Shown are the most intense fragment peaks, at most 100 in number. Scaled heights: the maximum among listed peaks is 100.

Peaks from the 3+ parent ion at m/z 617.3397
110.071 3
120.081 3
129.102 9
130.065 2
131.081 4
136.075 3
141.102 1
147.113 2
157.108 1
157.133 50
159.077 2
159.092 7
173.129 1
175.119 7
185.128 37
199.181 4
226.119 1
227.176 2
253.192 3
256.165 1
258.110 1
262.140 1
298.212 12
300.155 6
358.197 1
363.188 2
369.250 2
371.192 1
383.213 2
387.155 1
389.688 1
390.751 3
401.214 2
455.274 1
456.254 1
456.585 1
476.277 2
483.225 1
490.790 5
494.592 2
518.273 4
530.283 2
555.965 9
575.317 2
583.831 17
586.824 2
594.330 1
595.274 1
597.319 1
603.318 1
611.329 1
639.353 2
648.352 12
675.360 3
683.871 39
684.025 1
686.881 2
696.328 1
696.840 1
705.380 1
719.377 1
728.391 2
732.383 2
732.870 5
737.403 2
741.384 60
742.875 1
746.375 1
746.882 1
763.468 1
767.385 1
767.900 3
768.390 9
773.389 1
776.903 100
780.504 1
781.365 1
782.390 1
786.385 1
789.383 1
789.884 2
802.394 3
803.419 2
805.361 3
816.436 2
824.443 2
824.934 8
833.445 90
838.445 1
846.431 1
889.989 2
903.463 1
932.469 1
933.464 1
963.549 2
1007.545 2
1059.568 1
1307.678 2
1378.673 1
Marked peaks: 110.071 (imm H); 157.108 (y1-H2O); 157.133 (a2); 159.092 (imm W); 175.119 (y1); 185.128 (b2); 199.181 (internal LL-CO); 227.176 (internal LL); 258.110 (internal ADA); 298.212 (b3); 300.155 (internal LAD); 369.250 (b4); 371.192 (internal LADA); 383.213 (y3); 390.751 (y6^2+); 455.274 (y7^2+); 490.790 (y8^2+); 518.273 (y13^3+); 555.965 (y14^3+); 575.317 (y9-NH3^2+); 583.831 (y9^2+); 639.353 (y10-H2O^2+); 648.352 (y10^2+); 675.360 (y11-NH3^2+); 683.871 (y11^2+); 732.383 (y12-H2O^2+); 732.870 (y12-NH3^2+); 741.384 (y12^2+); 763.468 (y6-NH3); 767.900 (y13-H2O^2+); 768.390 (y13-NH3^2+); 776.903 (y13^2+); 824.443 (y14-H2O^2+); 824.934 (y14-NH3^2+); 833.445 (y14^2+); 838.445 (b15^2+); 889.989 (y15^2+); 963.549 (y8-NH3)
Best hit: ALLADAEWAEKIRHAR [99%]
PTMs: none; Chemical formula: C82H132N26O23; Error: +0.8 ppm; Intensity explained: 83%; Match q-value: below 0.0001; From protein: NADH:flavin oxidoreductase/NADH oxidase (Amuc_1951, B2UNP8); Position in protein: 336-351; Species: Akkermansia muciniphila; Order not fixed by the main ion series: K11-R13, H14-A15

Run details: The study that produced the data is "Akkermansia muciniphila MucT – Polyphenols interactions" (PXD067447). The sample is from Akkermansia muciniphila ATCC BAA-835. The sample: strain: MucT (ATCC BAA-835); material: cells; medium: basal medium; treatment: vehicle control; time: 21 h. The peptides result from digestion with trypsin. Recorded with HCD fragmentation (instrument: Orbitrap Exploris 480).